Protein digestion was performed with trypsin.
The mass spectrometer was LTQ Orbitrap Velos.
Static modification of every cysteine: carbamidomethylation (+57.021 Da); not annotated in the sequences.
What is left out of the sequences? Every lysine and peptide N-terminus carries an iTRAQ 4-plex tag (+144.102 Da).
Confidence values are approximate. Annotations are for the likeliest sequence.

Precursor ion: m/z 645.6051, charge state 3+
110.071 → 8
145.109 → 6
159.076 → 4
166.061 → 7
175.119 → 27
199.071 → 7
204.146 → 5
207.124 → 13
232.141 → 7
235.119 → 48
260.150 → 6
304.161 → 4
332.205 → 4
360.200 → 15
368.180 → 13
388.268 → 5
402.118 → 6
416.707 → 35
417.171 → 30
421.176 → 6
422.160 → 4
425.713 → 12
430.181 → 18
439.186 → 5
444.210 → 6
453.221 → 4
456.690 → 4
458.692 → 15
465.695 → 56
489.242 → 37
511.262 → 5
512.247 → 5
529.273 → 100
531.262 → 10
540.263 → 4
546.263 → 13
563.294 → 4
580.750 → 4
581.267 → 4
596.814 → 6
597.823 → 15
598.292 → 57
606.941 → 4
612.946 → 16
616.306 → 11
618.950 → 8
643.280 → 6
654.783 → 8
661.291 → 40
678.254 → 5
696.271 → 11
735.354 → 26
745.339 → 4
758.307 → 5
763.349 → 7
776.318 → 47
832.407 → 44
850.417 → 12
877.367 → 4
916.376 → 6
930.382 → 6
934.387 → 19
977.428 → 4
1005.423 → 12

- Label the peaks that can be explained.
  - H immonium, 110.071
- intact tag, 145.109
- int. TG, 159.076
- y1, 175.119
- a1, 204.146
- int. PH-28, 207.124
- b1, 232.141
- int. PH, 235.119
- y2, 304.161
- a3, 332.205
- b3, 360.200
- y6-98^2+, 368.180
- int. PHS[Phospho], 402.118
- y7-98^2+, 416.707
- y6^2+, 417.171
- y7-18^2+, 456.690
- y7^2+, 465.695
- b4, 489.242
- y4-18, 511.262
- y4-17, 512.247
- y4, 529.273
- y10-98^2+, 531.262
- b5, 546.263
- y5-98, 598.292
- precursor-98^3+, 612.946
- b6-18, 643.280
- b13-98^2+, 654.783
- b6, 661.291
- y5-18, 678.254
- y5, 696.271
- y6-98, 735.354
- b7-18, 758.307
- b7, 776.318
- y7-98, 832.407
- b8, 877.367
- b9-18, 916.376
- y7, 930.382
- b9, 934.387
- a10, 977.428
- b10, 1005.423

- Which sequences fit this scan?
  1) SGAEGDDTGAPHS[Phospho]PQER (99%)

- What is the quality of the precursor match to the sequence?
  We calculate m/z 645.6048, so the error is +0.5 ppm.

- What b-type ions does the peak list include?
  b1, b3, b4, b5, b6, b7, b8, b9 and b10.

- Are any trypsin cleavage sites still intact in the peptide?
  None were missed.